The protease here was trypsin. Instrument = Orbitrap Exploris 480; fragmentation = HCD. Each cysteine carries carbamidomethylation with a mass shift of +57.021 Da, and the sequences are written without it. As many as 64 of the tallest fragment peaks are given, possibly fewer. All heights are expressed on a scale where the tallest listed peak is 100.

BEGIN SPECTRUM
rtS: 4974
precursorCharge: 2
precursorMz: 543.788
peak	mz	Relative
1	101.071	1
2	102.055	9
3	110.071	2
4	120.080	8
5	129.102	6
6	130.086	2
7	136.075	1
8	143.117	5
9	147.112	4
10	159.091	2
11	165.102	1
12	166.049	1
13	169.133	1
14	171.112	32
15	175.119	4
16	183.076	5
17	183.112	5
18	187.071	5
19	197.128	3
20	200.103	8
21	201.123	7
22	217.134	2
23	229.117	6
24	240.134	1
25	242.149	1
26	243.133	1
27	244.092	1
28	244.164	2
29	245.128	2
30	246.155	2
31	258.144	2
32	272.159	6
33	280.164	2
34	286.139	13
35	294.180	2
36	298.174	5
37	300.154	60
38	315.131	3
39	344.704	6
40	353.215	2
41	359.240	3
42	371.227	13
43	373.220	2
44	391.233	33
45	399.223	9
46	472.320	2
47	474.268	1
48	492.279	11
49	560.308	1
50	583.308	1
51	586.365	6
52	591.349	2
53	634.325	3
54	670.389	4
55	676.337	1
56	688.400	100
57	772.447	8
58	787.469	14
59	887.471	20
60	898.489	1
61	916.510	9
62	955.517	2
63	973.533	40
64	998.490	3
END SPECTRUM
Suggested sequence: AQDWNLLAR - 0.90
Elemental formula: C48H75N15O14
Calculated monoisotopic mass: 1085.5618 Da
Intensity explained: 13%
Precursor neutral mass: 1085.561 Da
Annotated peaks: y7+ (887.471) | y6+ (772.447) | b2+ (200.103) | y5+ (586.365) | b2-NH3+ (183.076) | y1+ (175.119) | b3+ (315.131) | y3+ (359.240) | y8-NH3+ (998.490) | y2+ (246.155) | y4+ (472.320) | imm W (159.091) | imm Q (101.071)
Another precursor seems to contribute: IGEVPVTPFK/2 at m/z 543.81, with y1+ (147.112) | b2+ (171.112) | y2+ (294.180) | b3+ (300.154) | y3+ (391.233) | b4+ (399.223) | y4+ (492.279) | y5+ (591.349) | y6+ (688.400) | y7+ (787.469) | y8+ (916.510) | y9+ (973.533)